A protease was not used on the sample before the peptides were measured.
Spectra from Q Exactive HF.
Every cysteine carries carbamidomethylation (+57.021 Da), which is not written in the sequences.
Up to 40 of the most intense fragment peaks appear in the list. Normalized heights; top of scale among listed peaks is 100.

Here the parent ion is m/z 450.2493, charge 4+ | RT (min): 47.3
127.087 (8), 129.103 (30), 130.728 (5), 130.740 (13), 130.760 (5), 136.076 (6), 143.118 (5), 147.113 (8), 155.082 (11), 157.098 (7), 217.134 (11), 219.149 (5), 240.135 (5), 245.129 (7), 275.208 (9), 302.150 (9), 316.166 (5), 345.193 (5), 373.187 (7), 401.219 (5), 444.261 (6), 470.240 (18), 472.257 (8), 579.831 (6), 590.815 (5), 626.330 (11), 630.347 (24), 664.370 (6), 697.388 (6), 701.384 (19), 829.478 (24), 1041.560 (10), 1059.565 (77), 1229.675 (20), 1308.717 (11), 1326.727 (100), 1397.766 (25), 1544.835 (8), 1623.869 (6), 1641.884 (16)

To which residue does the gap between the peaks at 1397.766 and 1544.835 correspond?
The gap comes to 147.069. The residue that fits is phenylalanine (F), residue mass 147.068.

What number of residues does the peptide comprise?
Peptide length = 17 residues.

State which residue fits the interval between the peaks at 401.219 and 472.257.
Spacing 71.038 -> alanine (A), residue mass 71.037.

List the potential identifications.
VGPFAPGITEKAPEEKK (prob. 99%)

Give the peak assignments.
147.11: y1, 275.21: y2, 630.35: y5, 701.38: y6, 829.48: y7, 1059.57: y9, 1229.68: y11, 1326.73: y12, 1397.77: y13, 1544.84: y14, 1641.88: y15, 157.10: b2, 401.22: b4, 472.26: b5, 626.33: b7, 1041.56: y9-H2O, 1308.72: y12-H2O, 1623.87: y15-H2O, 129.10: a2, 444.26: a5, 127.09: internal GP-CO, 155.08: internal GP, 217.13: internal PF-CO, 245.13: internal PF, 302.15: internal GPF, 316.17: internal PFA, 373.19: internal GPFA, 470.24: internal PFAPG

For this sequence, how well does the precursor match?
Theoretical m/z = 450.2491, thus error = +0.5 ppm.